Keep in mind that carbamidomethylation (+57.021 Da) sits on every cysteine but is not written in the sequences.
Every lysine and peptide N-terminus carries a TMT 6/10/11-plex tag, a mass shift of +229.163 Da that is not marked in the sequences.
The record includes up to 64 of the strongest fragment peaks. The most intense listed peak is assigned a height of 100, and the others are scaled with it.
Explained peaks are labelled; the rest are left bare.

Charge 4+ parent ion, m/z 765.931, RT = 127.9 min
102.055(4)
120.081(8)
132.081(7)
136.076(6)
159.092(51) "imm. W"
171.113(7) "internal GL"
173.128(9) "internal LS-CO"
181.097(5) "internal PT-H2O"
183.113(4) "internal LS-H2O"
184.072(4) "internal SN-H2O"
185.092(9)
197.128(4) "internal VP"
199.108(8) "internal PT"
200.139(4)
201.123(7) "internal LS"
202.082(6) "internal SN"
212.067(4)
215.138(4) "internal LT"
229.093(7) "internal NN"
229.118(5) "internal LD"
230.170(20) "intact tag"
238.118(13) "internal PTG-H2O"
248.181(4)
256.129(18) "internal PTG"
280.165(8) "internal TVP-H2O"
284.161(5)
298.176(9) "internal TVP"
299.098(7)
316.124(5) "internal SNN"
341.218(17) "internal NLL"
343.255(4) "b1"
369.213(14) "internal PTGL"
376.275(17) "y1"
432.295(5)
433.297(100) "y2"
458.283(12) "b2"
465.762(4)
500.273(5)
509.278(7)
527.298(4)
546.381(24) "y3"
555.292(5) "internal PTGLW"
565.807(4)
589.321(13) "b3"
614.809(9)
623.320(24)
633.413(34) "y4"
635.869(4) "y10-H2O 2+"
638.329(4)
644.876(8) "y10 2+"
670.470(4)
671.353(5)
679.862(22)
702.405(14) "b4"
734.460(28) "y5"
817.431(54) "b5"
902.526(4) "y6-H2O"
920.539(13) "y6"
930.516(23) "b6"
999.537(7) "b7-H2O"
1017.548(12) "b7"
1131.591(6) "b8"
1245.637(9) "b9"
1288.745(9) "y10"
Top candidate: LDMLDLSNNLLTTVPTGLWTSLGK, very high
Mods: only the fixed ones; Elemental formula: C132[13C]8H232N30[15N]2O41S; Explained intensity: 80%; Bonds covered: 16 of 23; Protein's organism: Bos taurus

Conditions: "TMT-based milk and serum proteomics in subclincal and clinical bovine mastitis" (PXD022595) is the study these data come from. In terms of species, the sample is from Bos taurus. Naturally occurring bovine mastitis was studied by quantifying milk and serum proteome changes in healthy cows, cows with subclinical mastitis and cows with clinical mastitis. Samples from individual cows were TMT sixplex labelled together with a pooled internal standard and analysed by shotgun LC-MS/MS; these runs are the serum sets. Conditions of this sample: material: serum. Cleavage enzyme: trypsin. Instrument = Q Exactive.